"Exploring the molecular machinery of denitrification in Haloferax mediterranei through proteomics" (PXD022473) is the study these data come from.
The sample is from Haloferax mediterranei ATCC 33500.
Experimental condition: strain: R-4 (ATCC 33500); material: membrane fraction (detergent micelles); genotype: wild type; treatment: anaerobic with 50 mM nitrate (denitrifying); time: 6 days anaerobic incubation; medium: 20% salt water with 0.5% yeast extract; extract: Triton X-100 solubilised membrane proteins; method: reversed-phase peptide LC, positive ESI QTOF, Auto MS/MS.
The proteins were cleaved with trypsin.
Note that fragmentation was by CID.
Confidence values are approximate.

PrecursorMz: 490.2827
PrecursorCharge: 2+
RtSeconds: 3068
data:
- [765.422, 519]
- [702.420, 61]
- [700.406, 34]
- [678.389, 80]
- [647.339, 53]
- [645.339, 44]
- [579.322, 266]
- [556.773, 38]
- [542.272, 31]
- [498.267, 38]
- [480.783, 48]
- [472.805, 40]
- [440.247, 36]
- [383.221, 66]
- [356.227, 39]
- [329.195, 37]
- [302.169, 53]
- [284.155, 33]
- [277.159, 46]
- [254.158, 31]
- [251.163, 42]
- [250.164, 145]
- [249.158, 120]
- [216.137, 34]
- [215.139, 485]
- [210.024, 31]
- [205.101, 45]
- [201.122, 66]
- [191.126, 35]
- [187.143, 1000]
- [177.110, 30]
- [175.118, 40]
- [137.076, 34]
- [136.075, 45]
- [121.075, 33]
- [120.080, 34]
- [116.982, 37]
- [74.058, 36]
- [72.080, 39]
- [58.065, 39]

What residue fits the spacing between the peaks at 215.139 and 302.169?
The spacing of 87.030 matches serine (S), whose residue mass is 87.032.

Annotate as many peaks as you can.
imm(V) = 72.08 | imm(Y) = 136.08 | y1 = 175.12 | a2 = 187.14 | internal-IS = 201.12 | b2 = 215.14 | b3-H2O = 284.16 | b3 = 302.17 | b5-H2O = 440.25 | y5 = 579.32 | y6 = 678.39 | y7 = 765.42

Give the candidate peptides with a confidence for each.
TISVGIAYR
Posterior probability: 0.95

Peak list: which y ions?
y1, y5, y6 and y7.